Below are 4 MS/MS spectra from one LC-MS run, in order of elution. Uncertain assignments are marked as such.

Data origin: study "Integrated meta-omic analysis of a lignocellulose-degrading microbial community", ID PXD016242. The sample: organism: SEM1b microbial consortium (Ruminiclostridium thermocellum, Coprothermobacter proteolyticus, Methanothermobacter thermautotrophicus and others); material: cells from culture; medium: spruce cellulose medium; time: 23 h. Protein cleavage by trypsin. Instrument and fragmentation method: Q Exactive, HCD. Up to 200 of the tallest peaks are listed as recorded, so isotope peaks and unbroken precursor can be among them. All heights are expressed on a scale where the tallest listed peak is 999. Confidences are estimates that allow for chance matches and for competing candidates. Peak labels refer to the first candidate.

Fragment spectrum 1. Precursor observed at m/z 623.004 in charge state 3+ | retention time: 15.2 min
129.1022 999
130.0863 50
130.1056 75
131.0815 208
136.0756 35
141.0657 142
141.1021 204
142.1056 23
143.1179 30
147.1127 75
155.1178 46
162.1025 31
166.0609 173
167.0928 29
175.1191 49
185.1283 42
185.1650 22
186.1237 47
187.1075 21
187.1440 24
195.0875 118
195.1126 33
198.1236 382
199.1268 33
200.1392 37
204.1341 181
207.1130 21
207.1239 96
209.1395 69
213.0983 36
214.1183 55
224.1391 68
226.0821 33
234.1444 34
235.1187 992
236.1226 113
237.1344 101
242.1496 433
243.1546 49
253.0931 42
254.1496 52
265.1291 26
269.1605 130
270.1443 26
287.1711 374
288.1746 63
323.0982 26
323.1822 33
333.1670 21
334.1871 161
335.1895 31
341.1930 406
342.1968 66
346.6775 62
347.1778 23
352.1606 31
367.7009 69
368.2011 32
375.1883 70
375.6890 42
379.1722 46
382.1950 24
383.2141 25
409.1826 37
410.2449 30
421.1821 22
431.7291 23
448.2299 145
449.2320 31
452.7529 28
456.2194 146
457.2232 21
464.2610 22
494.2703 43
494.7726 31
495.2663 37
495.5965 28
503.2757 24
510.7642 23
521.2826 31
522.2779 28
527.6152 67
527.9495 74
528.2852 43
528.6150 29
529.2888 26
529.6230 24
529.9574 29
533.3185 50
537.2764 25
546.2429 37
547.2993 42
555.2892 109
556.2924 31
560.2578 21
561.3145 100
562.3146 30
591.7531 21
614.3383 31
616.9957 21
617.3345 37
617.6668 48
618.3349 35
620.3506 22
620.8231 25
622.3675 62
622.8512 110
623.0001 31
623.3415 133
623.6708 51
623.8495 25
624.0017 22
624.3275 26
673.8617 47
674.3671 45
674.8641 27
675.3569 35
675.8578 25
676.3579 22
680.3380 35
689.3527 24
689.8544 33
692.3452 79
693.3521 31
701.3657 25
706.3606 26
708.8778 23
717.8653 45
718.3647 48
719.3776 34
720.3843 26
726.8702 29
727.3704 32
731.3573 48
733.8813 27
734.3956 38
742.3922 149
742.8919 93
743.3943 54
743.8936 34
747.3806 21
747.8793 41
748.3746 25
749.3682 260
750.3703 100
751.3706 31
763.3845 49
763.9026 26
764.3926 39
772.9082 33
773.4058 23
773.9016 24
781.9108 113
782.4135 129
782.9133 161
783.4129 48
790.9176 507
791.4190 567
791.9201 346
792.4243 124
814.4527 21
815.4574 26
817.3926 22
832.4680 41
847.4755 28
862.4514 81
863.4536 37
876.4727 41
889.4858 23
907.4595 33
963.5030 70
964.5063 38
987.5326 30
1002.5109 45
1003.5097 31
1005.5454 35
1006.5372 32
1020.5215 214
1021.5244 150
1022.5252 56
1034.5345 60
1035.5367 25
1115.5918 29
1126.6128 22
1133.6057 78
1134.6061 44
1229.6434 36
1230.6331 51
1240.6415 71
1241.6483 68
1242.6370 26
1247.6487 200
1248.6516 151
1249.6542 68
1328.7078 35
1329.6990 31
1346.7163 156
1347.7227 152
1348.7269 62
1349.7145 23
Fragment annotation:
- 129.1022: y1-H2O
- 130.0863: y1-NH3
- 130.1056: y1-H2O+i
- 147.1127: y1
- 186.1237: y2-H2O
- 187.1075: y2-NH3
- 204.1341: y2
- 269.1605: b2-H2O
- 270.1443: b2-NH3
- 287.1711: b2
- 288.1746: b2+i
- 323.1822: y3-H2O
- 334.1871: internal PHV
- 335.1895: internal PHV+i
- 341.1930: y3
- 342.1968: y3+i
- 346.6775: y6²⁺
- 347.1778: y6²⁺+i
- 352.1606: internal HVD
- 367.7009: b6²⁺
- 368.2011: b6²⁺+i
- 375.1883: y7²⁺
- 375.6890: y7²⁺+i
- 409.1826: internal GHVD
- 431.7291: y8²⁺
- 448.2299: internal PHVN
- 449.2320: internal PHVN+i
- 452.7529: b8²⁺
- 456.2194: y4
- 457.2232: y4+i
- 464.2610: internal HVNI
- 494.2703: b9-H2O²⁺
- 494.7726: b9-H2O²⁺+i
- 495.2663: y14³⁺
- 495.5965: y14³⁺+i
- 503.2757: b9²⁺
- 510.7642: y10²⁺
- 521.2826: b4
- 527.6152: y15³⁺
- 527.9495: y15³⁺+i
- 528.2852: y15³⁺+2i
- 528.6150: y15³⁺+3i
- 537.2764: y5-H2O
- 555.2892: y5
- 556.2924: y5+i
- 561.3145: internal PHVNI
- 562.3146: internal PHVNI+i
- 616.9957: precursor-H2O³⁺
- 617.3345: precursor-H2O³⁺+i
- 617.6668: precursor-H2O³⁺+2i
- 618.3349: internal PHVNIG
- 620.3506: b5
- 623.0001: precursor³⁺
- 673.8617: y13²⁺
- 674.3671: y13²⁺+i
- 674.8641: y13²⁺+2i
- 692.3452: y6
- 693.3521: y6+i
- 731.3573: y7-H2O
- 733.8813: y14-NH3²⁺
- 734.3956: b6
- 742.3922: y14²⁺
- 742.8919: y14²⁺+i
- 743.3943: y14²⁺+2i
- 743.8936: y14²⁺+3i
- 749.3682: y7
- 750.3703: y7+i
- 751.3706: y7+2i
- 763.9026: b14²⁺
- 781.9108: y15-H2O²⁺
- 782.4135: y15-H2O²⁺+i
- 782.9133: y15-H2O²⁺+2i
- 783.4129: y15-H2O²⁺+3i
- 790.9176: y15²⁺
- 791.4190: y15²⁺+i
- 791.9201: y15²⁺+2i
- 792.4243: y15²⁺+3i
- 847.4755: b7
- 862.4514: y8
- 863.4536: y8+i
- 963.5030: y9
- 964.5063: y9+i
- 987.5326: b9-H2O
- 1002.5109: y10-H2O
- 1003.5097: y10-H2O+i
- 1005.5454: b9
- 1020.5215: y10
- 1021.5244: y10+i
- 1022.5252: y10+2i
- 1115.5918: y11-H2O
- 1133.6057: y11
- 1134.6061: y11+i
- 1229.6434: y12-H2O
- 1230.6331: y12-NH3
- 1247.6487: y12
- 1248.6516: y12+i
- 1249.6542: y12+2i
- 1328.7078: y13-H2O
- 1346.7163: y13
- 1347.7227: y13+i
- 1348.7269: y13+2i
Possible sequences:
- TK[Carbamidomethyl]PHVNIGTIGHVDHGK	45%
- [Carbamidomethyl]-TKPHVNIGTIGHVDHGK	25%

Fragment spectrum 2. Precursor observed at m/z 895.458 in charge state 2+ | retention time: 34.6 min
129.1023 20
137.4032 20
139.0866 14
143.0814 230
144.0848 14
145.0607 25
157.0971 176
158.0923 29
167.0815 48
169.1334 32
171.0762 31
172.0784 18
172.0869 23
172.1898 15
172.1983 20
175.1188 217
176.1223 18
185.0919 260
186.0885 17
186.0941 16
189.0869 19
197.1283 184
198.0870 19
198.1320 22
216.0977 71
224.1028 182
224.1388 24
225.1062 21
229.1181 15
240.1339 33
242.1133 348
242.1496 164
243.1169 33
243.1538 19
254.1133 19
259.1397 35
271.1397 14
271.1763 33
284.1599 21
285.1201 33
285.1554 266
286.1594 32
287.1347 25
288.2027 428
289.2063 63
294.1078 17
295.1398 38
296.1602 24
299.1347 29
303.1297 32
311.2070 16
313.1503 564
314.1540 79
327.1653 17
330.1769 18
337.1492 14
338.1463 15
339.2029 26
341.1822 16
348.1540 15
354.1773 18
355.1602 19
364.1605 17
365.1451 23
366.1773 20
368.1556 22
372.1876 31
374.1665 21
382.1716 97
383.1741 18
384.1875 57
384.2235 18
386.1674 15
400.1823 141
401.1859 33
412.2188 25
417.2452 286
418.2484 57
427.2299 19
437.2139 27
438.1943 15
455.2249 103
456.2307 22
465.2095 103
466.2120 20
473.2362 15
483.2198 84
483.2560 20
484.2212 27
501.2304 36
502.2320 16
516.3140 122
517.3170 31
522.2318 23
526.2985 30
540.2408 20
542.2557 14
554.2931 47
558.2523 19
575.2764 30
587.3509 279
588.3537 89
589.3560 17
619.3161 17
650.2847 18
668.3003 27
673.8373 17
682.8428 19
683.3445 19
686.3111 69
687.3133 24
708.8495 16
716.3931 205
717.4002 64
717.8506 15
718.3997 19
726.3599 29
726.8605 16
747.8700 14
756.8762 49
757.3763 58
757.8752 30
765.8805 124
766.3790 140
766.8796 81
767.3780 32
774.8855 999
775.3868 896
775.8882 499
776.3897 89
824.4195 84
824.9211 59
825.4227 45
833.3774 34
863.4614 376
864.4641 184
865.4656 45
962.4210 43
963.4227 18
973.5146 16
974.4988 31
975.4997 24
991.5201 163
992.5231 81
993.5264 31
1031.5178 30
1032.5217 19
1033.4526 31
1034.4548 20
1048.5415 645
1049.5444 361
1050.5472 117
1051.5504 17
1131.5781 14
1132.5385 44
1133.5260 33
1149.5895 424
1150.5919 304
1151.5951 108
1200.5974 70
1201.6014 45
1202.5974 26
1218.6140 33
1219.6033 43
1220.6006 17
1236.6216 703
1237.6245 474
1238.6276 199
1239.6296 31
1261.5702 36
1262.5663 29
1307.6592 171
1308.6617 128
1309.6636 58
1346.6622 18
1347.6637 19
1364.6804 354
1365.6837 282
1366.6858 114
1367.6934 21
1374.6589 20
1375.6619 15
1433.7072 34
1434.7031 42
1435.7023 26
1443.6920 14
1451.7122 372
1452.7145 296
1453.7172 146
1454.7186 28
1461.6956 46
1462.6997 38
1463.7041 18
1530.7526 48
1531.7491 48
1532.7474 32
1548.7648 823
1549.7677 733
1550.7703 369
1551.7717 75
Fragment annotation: -
Possible sequences: not identified

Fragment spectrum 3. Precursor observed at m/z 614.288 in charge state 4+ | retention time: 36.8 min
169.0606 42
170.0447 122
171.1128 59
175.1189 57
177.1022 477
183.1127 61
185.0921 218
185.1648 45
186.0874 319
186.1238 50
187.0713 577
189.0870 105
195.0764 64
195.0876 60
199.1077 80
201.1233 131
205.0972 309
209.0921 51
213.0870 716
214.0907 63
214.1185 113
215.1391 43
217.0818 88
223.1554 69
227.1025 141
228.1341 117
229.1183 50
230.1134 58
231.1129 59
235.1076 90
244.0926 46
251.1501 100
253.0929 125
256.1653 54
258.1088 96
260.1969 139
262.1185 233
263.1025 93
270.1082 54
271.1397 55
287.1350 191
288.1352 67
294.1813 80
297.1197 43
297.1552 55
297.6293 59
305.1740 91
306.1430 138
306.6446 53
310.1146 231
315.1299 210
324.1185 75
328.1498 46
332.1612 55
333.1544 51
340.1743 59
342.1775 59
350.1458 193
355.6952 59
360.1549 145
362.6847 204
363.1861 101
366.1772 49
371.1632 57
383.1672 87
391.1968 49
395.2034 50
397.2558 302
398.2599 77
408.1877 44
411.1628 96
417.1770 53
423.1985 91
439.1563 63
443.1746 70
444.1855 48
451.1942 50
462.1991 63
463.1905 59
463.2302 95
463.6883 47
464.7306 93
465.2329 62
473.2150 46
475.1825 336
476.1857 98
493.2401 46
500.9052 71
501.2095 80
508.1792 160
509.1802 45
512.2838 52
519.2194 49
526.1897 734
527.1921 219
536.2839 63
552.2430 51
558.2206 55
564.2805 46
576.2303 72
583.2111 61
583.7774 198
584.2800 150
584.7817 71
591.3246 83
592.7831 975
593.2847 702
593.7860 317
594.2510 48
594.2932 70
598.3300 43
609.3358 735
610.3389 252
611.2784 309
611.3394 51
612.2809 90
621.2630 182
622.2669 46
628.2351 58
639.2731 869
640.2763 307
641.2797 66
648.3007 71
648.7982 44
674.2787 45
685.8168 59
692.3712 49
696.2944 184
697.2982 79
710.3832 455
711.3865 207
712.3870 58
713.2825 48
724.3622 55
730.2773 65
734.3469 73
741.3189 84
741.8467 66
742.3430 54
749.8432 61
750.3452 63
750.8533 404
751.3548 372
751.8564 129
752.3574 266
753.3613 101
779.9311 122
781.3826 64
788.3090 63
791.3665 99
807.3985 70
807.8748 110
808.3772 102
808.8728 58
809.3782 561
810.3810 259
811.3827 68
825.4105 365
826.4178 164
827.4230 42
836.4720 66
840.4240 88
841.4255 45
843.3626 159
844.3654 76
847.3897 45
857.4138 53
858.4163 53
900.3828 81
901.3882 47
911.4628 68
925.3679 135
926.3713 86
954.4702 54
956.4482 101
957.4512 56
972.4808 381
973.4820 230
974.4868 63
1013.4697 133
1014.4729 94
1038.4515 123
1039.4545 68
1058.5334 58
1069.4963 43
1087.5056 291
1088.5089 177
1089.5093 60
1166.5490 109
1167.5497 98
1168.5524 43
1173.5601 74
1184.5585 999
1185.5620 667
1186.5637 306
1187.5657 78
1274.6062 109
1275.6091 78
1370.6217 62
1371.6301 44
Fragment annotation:
- 186.0874: internal GAG
- 189.0870: a2
- 217.0818: b2
- 258.1088: internal AGE
- 260.1969: y2
- 262.1185: internal GFG
- 305.1740: y5²⁺
- 315.1299: internal GAGE
- 333.1544: internal GFGA
- 350.1458: internal PDH
- 355.6952: y6²⁺
- 360.1549: internal PDF
- 366.1772: internal DHI
- 397.2558: y3
- 398.2599: y3+i
- 451.1942: internal TPDH
- 463.2302: internal PDHI
- 475.1825: internal PDFD
- 476.1857: internal PDFD+i
- 512.2838: y4
- 576.2303: internal PDFDT
- 583.7774: y10-H2O²⁺
- 584.2800: y10-H2O²⁺+i
- 584.7817: y10-H2O²⁺+2i
- 591.3246: y5-H2O
- 592.7831: y10²⁺
- 593.2847: y10²⁺+i
- 593.7860: y10²⁺+2i
- 594.2932: y10²⁺+3i
- 609.3358: y5
- 610.3389: y5+i
- 611.3394: y5+2i
- 648.3007: y11-H2O²⁺
- 648.7982: y11-H2O²⁺+i
- 685.8168: y12²⁺
- 692.3712: y6-H2O
- 710.3832: y6
- 711.3865: y6+i
- 712.3870: y6+2i
- 749.8432: y14²⁺
- 750.3452: y14²⁺+i
- 807.3985: y7-H2O
- 825.4105: y7
- 826.4178: y7+i
- 827.4230: y7+2i
- 954.4702: y8-H2O
- 972.4808: y8
- 973.4820: y8+i
- 974.4868: y8+2i
- 1069.4963: y9-H2O
- 1087.5056: y9
- 1088.5089: y9+i
- 1089.5093: y9+2i
- 1166.5490: y10-H2O
- 1167.5497: y10-H2O+i
- 1168.5524: y10-H2O+2i
- 1184.5585: y10
- 1185.5620: y10+i
- 1186.5637: y10+2i
- 1187.5657: y10+3i
- 1370.6217: y12
- 1371.6301: y12+i
Possible sequences:
- SEGIDIIGFGAGEPDFDTPDHIK plus an aluminium ion in place of three protons (+23.958 Da), site not determined	90%
From protein: Aminotransferase (Cthe_0755, A3DDG1)
Protein positions: 27-49

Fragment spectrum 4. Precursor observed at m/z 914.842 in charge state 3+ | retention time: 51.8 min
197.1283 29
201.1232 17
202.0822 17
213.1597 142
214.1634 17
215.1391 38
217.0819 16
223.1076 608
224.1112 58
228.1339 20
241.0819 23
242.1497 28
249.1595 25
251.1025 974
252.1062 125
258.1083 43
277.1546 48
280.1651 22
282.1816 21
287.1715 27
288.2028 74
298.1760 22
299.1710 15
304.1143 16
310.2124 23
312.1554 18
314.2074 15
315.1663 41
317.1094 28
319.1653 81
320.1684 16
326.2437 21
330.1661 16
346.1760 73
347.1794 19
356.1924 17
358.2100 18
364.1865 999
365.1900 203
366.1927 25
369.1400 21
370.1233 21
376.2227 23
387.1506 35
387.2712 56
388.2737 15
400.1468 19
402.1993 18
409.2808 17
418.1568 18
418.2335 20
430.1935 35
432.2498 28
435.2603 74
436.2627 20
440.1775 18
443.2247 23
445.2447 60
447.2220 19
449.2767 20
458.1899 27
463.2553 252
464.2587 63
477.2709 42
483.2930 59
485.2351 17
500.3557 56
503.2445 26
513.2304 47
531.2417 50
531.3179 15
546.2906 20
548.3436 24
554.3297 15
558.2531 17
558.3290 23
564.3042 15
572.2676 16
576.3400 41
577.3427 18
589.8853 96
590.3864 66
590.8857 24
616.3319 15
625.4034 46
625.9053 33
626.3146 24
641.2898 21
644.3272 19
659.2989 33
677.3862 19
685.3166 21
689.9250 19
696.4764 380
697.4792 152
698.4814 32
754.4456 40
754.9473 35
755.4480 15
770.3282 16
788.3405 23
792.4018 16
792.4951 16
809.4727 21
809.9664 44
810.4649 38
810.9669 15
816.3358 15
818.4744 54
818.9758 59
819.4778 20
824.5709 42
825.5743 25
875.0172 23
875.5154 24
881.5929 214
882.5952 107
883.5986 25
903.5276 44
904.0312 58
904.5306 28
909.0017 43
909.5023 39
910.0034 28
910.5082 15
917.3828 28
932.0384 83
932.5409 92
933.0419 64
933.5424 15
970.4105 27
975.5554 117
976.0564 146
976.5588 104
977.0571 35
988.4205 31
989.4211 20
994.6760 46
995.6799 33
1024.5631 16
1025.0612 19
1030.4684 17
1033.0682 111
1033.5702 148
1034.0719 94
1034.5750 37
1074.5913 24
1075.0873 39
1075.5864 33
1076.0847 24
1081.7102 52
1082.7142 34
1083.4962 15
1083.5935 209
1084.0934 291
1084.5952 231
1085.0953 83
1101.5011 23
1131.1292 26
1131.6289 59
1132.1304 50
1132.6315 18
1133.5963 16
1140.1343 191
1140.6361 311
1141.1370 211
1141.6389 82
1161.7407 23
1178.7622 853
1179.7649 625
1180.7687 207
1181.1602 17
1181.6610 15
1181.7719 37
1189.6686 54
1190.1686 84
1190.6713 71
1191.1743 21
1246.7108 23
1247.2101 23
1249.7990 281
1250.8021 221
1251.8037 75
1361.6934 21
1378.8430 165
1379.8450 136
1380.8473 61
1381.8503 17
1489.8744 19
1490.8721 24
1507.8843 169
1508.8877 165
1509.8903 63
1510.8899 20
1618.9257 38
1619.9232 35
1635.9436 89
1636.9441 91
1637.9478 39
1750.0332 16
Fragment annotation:
- 197.1283: internal PV
- 201.1232: internal SL
- 202.0822: internal SGG
- 213.1597: internal LV
- 214.1634: internal LV+i
- 215.1391: internal LT
- 217.0819: internal TD
- 223.1076: a2
- 224.1112: a2+i
- 228.1339: internal GGL
- 242.1497: internal LQ
- 249.1595: internal YL-CO
- 251.1025: b2
- 252.1062: b2+i
- 258.1083: internal QE
- 277.1546: internal YL
- 280.1651: internal PSL-H2O
- 288.2028: y2
- 298.1760: internal PSL
- 299.1710: internal GLQ
- 304.1143: internal TDS
- 310.2124: internal PVL
- 312.1554: internal LTD-H2O
- 314.2074: internal VLT
- 315.1663: internal SGGL
- 317.1094: internal DSGG
- 326.2437: internal LVL
- 330.1661: internal LTD
- 346.1760: b3-H2O
- 347.1794: b3-H2O+i
- 356.1924: internal GGLQ
- 364.1865: b3
- 365.1900: b3+i
- 366.1927: b3+2i
- 369.1400: internal QEE-H2O
- 376.2227: internal YLV
- 387.1506: internal QEE
- 387.2712: y3
- 388.2737: y3+i
- 409.2808: internal PVLV
- 435.2603: a4
- 436.2627: a4+i
- 445.2447: b4-H2O
- 458.1899: internal QEEA
- 463.2553: b4
- 464.2587: b4+i
- 483.2930: internal PSLGK
- 500.3557: y4
- 548.3436: a5
- 558.3290: b5-H2O
- 576.3400: b5
- 577.3427: b5+i
- 589.8853: y11²⁺
- 590.3864: y11²⁺+i
- 590.8857: y11²⁺+2i
- 625.4034: y12²⁺
- 625.9053: y12²⁺+i
- 677.3862: b6
- 689.9250: y13²⁺
- 696.4764: y6
- 697.4792: y6+i
- 698.4814: y6+2i
- 754.4456: y14²⁺
- 754.9473: y14²⁺+i
- 755.4480: y14²⁺+2i
- 809.4727: y15-H2O²⁺
- 809.9664: y15-NH3²⁺
- 810.4649: y15-NH3²⁺+i
- 810.9669: y15-NH3²⁺+2i
- 818.4744: y15²⁺
- 818.9758: y15²⁺+i
- 819.4778: y15²⁺+2i
- 824.5709: y7
- 825.5743: y7+i
- 875.0172: y16²⁺
- 875.5154: y16²⁺+i
- 881.5929: y8
- 882.5952: y8+i
- 883.5986: y8+2i
- 903.5276: y17²⁺
- 904.0312: y17²⁺+i
- 904.5306: y17²⁺+2i
- 932.0384: y18²⁺
- 932.5409: y18²⁺+i
- 933.0419: y18²⁺+2i
- 933.5424: y18²⁺+3i
- 975.5554: y19²⁺
- 976.0564: y19²⁺+i
- 976.5588: y19²⁺+2i
- 977.0571: y19²⁺+3i
- 994.6760: y9
- 995.6799: y9+i
- 1024.5631: y20-NH3²⁺
- 1025.0612: y20-NH3²⁺+i
- 1033.0682: y20²⁺
- 1033.5702: y20²⁺+i
- 1034.0719: y20²⁺+2i
- 1034.5750: y20²⁺+3i
- 1074.5913: y21-H2O²⁺
- 1075.0873: y21-NH3²⁺
- 1075.5864: y21-NH3²⁺+i
- 1076.0847: y21-NH3²⁺+2i
- 1081.7102: y10
- 1082.7142: y10+i
- 1083.5935: y21²⁺
- 1084.0934: y21²⁺+i
- 1084.5952: y21²⁺+2i
- 1085.0953: y21²⁺+3i
- 1131.1292: y22-H2O²⁺
- 1131.6289: y22-NH3²⁺
- 1132.1304: y22-NH3²⁺+i
- 1132.6315: y22-NH3²⁺+2i
- 1140.1343: y22²⁺
- 1140.6361: y22²⁺+i
- 1141.1370: y22²⁺+2i
- 1141.6389: y22²⁺+3i
- 1161.7407: y11-NH3
- 1178.7622: y11
- 1179.7649: y11+i
- 1180.7687: y11+2i
- 1181.1602: y23-NH3²⁺
- 1181.6610: y23-NH3²⁺+i
- 1181.7719: y11+3i
- 1189.6686: y23²⁺
- 1190.1686: y23²⁺+i
- 1190.6713: y23²⁺+2i
- 1191.1743: y23²⁺+3i
- 1249.7990: y12
- 1250.8021: y12+i
- 1251.8037: y12+2i
- 1378.8430: y13
- 1379.8450: y13+i
- 1380.8473: y13+2i
- 1381.8503: y13+3i
- 1489.8744: y14-H2O
- 1490.8721: y14-H2O+i
- 1507.8843: y14
- 1508.8877: y14+i
- 1509.8903: y14+2i
- 1510.8899: y14+3i
- 1618.9257: y15-NH3
- 1619.9232: y15-NH3+i
- 1635.9436: y15
- 1636.9441: y15+i
- 1637.9478: y15+2i
Possible sequences:
- SYLVLTDSGGLQEEAPSLGKPVLVLR with an M+1 precursor	99%
Chemical formula: C123H205N31O39
Calculated mass: 2740.5011 Da
From protein: UDP-N-acetylglucosamine 2-epimerase (non-hydrolyzing) (wecB, L7VRU8)
Protein positions: 282-307